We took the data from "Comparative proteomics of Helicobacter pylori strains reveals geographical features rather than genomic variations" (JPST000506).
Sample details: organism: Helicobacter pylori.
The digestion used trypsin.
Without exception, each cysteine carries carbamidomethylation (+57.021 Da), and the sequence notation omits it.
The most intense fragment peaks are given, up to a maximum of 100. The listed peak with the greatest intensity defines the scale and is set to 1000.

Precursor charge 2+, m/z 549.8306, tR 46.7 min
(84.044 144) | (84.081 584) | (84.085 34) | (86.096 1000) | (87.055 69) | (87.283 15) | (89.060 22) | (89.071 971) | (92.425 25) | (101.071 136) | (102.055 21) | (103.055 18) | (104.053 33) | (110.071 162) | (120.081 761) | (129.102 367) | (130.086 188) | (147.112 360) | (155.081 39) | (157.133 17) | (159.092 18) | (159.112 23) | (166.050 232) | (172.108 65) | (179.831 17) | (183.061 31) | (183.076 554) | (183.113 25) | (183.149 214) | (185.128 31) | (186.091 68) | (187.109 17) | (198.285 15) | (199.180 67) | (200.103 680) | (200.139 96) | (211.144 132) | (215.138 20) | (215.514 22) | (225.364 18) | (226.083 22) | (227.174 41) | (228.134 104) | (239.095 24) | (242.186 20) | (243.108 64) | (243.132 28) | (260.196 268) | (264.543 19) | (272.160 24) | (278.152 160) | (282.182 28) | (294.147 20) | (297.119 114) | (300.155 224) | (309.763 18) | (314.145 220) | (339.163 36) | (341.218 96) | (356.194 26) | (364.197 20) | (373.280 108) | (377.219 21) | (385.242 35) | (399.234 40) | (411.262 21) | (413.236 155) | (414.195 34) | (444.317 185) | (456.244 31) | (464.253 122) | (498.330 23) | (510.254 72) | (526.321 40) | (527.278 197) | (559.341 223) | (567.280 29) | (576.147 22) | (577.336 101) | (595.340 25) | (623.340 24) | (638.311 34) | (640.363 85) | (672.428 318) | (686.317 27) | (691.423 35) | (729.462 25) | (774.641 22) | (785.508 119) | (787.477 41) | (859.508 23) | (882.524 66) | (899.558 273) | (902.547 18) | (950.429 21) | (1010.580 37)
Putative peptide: AQNLLDAILK
Confidence: 0.99
Lower-ranked matches: none
Formula: C49H87N13O15; Theoretical neutral mass: 1097.6445 Da; Share of listed intensity explained: 61%; Protein's organism: Helicobacter pylori; Measured neutral mass: 1097.647 Da; Residues the ladder does not order: A1-Q2
Peak identities: 147.11 (y1) | 260.20 (y2) | 373.28 (y3) | 444.32 (y4) | 559.34 (y5) | 672.43 (y6) | 785.51 (y7) | 899.56 (y8) | 200.10 (b2) | 314.15 (b3) | 129.10 (y1-H2O) | 130.09 (y1-NH3) | 242.19 (y2-H2O) | 882.52 (y8-NH3) | 1010.58 (y9-NH3) | 183.08 (b2-NH3) | 297.12 (b3-NH3) | 638.31 (b6-NH3) | 172.11 (a2) | 157.13 (internal-AI-CO) | 185.13 (internal-AI) | 199.18 (internal-LL-CO) | 200.14 (internal-NL-CO) | 227.17 (internal-LL) | 228.13 (internal-NL) | 243.11 (internal-QN) | 300.16 (internal-LDA) | 341.22 (internal-NLL) | 356.19 (internal-QNL) | 413.24 (internal-LLDA) | 456.24 (internal-NLLD) | 84.04 (imm(Q-NH3)) | 84.08 (imm(K-NH3)) | 86.10 (imm(L/I)) | 87.06 (imm(N)) | 101.07 (imm(Q))